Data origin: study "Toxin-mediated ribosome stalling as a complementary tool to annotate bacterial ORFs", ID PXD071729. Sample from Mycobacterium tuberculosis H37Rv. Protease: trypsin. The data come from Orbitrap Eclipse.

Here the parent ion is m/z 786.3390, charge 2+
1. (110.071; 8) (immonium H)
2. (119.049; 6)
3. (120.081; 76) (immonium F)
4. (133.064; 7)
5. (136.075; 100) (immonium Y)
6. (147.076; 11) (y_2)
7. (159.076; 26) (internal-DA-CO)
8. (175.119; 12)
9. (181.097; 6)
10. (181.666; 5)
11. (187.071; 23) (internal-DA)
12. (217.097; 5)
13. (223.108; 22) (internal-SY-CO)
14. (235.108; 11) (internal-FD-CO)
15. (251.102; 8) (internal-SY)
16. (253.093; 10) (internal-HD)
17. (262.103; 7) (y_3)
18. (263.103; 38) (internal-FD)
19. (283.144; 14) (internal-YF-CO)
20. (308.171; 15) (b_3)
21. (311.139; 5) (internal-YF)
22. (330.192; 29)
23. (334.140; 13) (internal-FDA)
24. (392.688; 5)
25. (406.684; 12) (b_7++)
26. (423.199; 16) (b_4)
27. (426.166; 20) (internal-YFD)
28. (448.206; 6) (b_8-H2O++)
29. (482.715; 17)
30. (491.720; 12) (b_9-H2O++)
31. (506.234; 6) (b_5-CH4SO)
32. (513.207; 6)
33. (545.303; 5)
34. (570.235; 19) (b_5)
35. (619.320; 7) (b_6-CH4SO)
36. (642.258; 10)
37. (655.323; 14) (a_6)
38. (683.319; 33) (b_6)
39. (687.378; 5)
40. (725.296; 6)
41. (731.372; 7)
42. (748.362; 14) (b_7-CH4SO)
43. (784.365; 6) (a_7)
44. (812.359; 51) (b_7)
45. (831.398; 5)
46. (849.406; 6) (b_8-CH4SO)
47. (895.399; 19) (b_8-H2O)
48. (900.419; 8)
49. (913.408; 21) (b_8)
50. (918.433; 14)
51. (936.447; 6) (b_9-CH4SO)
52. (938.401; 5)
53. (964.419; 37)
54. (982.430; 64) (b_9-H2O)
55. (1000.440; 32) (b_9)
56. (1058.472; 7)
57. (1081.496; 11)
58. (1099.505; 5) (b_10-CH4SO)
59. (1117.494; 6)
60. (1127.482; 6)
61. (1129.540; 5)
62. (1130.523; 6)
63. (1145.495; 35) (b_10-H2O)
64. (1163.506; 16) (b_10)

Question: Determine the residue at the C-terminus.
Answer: Glycine [G].

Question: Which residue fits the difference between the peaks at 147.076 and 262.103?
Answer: The spacing of 115.027 matches aspartate (D), whose residue mass is 115.027.

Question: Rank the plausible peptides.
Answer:
  AVHDM[Oxidation]LETSYFDAG (prob. 99%)

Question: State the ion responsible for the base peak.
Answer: The peak at m/z 136.075 belongs to immonium Y, i.e. the immonium ion of tyrosine.